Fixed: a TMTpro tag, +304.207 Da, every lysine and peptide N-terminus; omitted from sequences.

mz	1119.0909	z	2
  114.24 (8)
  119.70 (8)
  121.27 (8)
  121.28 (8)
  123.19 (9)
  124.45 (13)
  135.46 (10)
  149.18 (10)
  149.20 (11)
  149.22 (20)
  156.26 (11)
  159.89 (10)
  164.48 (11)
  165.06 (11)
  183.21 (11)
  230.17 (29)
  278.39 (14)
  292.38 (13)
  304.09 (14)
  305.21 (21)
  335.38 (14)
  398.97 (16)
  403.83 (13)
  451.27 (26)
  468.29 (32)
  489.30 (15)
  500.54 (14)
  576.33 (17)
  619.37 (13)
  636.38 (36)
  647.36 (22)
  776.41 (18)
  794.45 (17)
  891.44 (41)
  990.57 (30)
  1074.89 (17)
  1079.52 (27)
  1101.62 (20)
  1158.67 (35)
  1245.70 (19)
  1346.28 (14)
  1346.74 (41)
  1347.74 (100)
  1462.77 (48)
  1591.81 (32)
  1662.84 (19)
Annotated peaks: 468.29 [y4]; 636.38 [y6]; 794.45 [y8]; 990.57 [y10]; 1158.67 [y12]; 1245.70 [y13]; 1346.74 [y14]; 489.30 [b2]; 576.33 [b3]; 647.36 [b4]; 776.41 [b5]; 891.44 [b6]; 1079.52 [b8]; 451.27 [y4-NH3]; 619.37 [y6-NH3]; 305.21 [intact tag]
Putative IDs:
#1 PSSAEDTSPAPVSAPAPPVR | almost certain, 99%
Mods: only the fixed ones
Intensity explained: 43%
Backbone bonds with an ion: 11 of 19
Neutral mass: 2236.167 Da

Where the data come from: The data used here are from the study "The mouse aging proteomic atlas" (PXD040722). This one is from Mus musculus. Sample details: strain: C57BL/6J; genotype: wild type; mixed in run: ages 6, 15, 24 and 30 months. The proteins had been digested by trypsin. The experiment used Orbitrap Fusion Lumos as its mass spectrometer.